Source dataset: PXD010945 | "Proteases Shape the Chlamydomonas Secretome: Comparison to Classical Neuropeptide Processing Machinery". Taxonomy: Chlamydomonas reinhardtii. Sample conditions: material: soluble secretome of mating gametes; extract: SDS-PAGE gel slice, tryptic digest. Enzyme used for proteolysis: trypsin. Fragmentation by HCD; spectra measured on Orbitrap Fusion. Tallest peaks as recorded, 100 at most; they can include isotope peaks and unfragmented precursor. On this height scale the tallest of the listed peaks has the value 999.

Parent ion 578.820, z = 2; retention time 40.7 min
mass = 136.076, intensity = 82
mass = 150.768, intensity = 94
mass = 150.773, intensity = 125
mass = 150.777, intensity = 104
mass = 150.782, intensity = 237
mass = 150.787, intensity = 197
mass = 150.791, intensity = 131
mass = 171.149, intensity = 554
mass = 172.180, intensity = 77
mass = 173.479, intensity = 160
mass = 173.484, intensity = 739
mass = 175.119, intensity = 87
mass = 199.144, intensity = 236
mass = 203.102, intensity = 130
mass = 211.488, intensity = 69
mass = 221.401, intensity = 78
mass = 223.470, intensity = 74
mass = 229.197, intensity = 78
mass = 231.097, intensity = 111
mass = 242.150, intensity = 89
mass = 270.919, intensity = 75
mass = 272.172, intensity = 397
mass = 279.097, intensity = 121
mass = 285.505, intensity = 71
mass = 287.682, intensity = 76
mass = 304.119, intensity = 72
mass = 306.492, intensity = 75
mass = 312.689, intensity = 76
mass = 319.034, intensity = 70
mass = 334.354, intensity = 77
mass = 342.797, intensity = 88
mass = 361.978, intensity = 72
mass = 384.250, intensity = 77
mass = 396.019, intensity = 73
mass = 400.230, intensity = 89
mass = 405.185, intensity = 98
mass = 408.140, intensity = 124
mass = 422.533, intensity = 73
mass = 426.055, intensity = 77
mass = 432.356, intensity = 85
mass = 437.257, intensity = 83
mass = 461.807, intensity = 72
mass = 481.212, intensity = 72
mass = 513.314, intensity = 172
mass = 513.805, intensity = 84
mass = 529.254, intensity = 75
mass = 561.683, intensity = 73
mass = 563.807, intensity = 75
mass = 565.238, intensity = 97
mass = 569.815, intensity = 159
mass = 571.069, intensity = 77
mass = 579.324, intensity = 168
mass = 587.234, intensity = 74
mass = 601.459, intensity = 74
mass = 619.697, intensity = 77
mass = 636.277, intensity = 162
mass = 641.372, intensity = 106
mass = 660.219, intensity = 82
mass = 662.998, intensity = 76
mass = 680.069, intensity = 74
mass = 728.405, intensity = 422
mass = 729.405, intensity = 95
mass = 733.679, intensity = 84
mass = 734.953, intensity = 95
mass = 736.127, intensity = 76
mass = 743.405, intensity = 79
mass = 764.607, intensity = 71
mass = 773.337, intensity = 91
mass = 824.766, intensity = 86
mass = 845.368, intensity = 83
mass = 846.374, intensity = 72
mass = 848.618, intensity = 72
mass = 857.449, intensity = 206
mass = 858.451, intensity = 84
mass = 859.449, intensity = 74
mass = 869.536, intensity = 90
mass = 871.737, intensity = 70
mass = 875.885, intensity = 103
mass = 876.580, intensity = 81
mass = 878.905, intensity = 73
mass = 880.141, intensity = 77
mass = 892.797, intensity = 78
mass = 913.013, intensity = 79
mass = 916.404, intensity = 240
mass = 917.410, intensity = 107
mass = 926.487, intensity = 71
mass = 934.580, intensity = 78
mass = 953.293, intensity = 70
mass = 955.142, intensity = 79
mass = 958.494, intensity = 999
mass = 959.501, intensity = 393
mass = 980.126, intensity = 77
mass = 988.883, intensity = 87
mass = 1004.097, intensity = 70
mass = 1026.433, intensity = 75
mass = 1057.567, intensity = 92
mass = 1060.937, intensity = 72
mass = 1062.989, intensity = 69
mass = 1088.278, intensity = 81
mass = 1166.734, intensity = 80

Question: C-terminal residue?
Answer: Arginine [R].

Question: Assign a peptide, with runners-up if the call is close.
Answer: VVTESQLQPR (0.99)

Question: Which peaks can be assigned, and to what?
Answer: 958.494 (y8), 171.149 (a2), 728.405 (y6), 272.172 (y2), 959.501 (y8 isotope), 199.144 (b2), 857.449 (y7), 513.314 (y4), 569.815 (prec-H2O++), 641.372 (y5), 729.405 (y6 isotope), 1057.567 (y9), 400.230 (y3), 175.119 (y1), 858.451 (y7 isotope), 859.449 (y7 2nd isotope)

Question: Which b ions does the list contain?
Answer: b2.

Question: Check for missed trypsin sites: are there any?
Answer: Zero missed sites.

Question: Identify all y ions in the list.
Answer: y1, y2, y3, y4, y5, y6, y7, y8 and y9.

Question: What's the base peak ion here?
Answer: At m/z 958.494 the ion is y8, which denotes the last 8 residues (TESQLQPR), charge 1+.